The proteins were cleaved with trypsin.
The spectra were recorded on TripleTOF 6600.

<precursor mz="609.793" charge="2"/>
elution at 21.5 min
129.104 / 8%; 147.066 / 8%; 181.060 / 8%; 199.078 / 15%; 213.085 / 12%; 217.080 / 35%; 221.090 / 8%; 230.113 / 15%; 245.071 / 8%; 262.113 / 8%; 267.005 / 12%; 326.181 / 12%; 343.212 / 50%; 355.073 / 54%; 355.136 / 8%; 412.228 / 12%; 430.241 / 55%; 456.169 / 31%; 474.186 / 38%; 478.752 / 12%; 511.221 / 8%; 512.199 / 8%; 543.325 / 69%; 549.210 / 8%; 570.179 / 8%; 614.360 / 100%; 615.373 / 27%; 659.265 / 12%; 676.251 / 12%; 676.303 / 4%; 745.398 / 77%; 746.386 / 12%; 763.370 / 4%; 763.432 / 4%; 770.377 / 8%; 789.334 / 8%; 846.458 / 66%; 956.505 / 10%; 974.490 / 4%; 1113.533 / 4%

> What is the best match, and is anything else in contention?
DEQTMALSPAR
Confidence: 99%

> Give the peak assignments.
343.212 y3, 430.241 y4, 543.325 y5, 614.360 y6, 745.398 y7, 846.458 y8, 974.490 y9, 474.186 b4, 676.251 b6, 789.334 b7, 326.181 y3-NH3, 412.228 y4-H2O, 956.505 y9-H2O, 478.752 y9-H2O^2, 456.169 b4-H2O, 217.080 a2, 230.113 internal-QT

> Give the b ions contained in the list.
b4, b6 and b7.

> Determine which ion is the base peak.
Assignment for m/z 614.360: y6, i.e. the last 6 residues (ALSPAR), charge 1+.